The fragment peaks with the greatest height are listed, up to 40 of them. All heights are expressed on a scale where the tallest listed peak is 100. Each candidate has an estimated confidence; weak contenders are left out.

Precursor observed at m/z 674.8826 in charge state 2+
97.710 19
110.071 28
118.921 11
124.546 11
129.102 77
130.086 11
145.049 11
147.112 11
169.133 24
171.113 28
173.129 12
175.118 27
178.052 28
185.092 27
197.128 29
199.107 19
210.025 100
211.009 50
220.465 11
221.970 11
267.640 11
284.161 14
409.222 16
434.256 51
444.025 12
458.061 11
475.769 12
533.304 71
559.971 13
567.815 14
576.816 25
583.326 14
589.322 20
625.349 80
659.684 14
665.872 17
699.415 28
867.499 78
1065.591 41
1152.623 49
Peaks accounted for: 169.133 = a2+; 171.113 = int. AV; 175.118 = y1+; 185.092 = int. PS; 197.128 = b2+; 199.107 = int. PT; 284.161 = b3+; 434.256 = y8++; 475.769 = y9-H2O++; 533.304 = y10++; 567.815 = y11-H2O++; 576.816 = y11++; 625.349 = y12++; 665.872 = precursor-H2O++; 699.415 = y6+; 867.499 = y8+; 1065.591 = y10+; 1152.623 = y11+
Rank 1: VPSPTPAPKEAVR, 99%
Calculated monoisotopic mass: 1347.7510 Da; Protein match: Serine/arginine repetitive matrix protein 2 (SRRM2, Q9UQ35); Species: Homo sapiens; Residues whose order the peaks leave open: P4-T5, P6-A7, P8-V12

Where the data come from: Species in the dataset: Homo sapiens and Mus musculus. Digestion protease: trypsin. Tandem mass spectra were obtained on Q Exactive.